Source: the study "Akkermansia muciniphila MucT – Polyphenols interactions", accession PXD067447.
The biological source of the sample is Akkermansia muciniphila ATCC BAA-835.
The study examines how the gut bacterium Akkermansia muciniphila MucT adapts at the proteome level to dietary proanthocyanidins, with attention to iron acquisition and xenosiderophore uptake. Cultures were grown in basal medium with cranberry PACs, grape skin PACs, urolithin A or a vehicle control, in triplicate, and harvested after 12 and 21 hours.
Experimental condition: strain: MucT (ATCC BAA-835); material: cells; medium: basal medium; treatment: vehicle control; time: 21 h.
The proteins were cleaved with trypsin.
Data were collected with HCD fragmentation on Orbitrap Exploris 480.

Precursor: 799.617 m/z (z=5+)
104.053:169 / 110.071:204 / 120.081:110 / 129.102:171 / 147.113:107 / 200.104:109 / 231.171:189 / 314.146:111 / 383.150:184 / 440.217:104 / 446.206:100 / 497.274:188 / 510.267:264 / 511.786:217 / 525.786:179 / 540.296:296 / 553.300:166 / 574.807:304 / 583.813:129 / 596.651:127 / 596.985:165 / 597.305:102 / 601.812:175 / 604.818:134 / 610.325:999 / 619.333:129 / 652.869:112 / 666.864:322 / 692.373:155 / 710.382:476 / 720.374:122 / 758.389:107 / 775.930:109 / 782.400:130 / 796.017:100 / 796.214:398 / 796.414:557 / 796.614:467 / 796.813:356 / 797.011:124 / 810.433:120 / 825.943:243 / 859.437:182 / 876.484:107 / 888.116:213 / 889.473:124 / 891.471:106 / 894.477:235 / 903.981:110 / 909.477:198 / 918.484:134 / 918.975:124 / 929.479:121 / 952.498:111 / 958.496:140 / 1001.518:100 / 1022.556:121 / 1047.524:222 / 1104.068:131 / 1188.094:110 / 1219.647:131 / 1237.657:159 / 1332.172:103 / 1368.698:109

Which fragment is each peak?
104.053 immonium M, 110.071 immonium H, 120.081 immonium F, 129.102 y(1)-18, 147.113 y(1), 383.150 b(3), 440.217 b(7)^2+, 497.274 y(8)^2+, 525.786 y(9)^2+, 553.300 b(9)^2+, 596.651 y(16)^3+, 596.985 y(16)^3+ 13C, 601.812 b(10)-17^2+, 604.818 y(11)^2+, 610.325 b(10)^2+, 666.864 b(11)^2+, 710.382 b(12)^2+, 720.374 y(19)^3+, 796.017 prec-18^5+, 796.214 prec-17^5+, 796.414 prec-17^5+ 13C, 796.614 prec-17^5+ 13C2, 796.813 prec-17^5+ 13C3, 810.433 b(14)^2+, 825.943 y(15)^2+, 888.116 y(24)^3+, 894.477 y(16)^2+, 909.477 b(16)-18^2+, 918.484 b(16)^2+, 929.479 b(24)^3+, 958.496 b(25)^3+, 1001.518 y(27)^3+, 1047.524 b(18)^2+, 1104.068 b(19)^2+, 1188.094 y(21)^2+, 1219.647 b(10)

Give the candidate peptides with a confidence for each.
- MNHPRKDLLNISSLTDEEIHTLLDSAGPMKELFTK [0.99]
Another precursor seems to contribute: QANPVSIAQLGSAMVL, 2+, precursor 799.94. Ions: 200.104 b(2), 231.171 y(2), 314.146 b(3), 510.267 b(5), 1237.657 b(13), 1368.698 b(14)